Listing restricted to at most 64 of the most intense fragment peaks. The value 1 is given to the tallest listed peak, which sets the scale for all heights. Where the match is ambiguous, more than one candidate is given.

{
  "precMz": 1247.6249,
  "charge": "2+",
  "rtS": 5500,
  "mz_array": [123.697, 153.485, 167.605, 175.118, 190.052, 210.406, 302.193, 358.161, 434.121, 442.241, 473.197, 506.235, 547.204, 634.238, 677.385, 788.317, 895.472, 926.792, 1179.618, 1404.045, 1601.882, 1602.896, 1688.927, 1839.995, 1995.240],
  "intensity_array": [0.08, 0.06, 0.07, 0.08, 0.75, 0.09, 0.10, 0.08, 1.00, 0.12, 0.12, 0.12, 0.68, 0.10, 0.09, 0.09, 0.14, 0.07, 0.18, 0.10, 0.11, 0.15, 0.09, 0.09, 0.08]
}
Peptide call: (ac)-M(ox)EDLSTASPILVASATATTGTATVK
Probability: 0.90
Close rivals: -
Molecular formula: C105H180N26O41S
Calculated monoisotopic mass: 2493.2520 Da
Precursor error: -6.7 ppm
Intensity explained: 66%
Backbone bonds with an ion: 7 of 24
Protein match: NmrA-like domain-containing protein (PTTT1_LOCUS7629, A0A8J9S3J2)
Residues: 1-25
Species: Phaeodactylum tricornutum
Order not shown by the fragments: E2-D3, T6-A7, S8-V12, A13-T18, T19-K25
Peak annotations:
  190.052 b1
  358.161 int. EDL
  434.121 b3
  547.204 b4
  634.238 b5
  677.385 y7
  788.317 b7-H2O
  1179.618 y13
  1688.927 y18

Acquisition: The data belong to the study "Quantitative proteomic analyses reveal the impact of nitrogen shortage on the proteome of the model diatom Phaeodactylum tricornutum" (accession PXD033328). The sample derives from Phaeodactylum tricornutum. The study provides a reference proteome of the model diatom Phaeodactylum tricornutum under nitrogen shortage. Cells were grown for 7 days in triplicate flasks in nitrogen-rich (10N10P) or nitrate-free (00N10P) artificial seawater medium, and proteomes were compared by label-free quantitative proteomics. The protease here was trypsin. Which instrument and fragmentation? Q Exactive HF and HCD.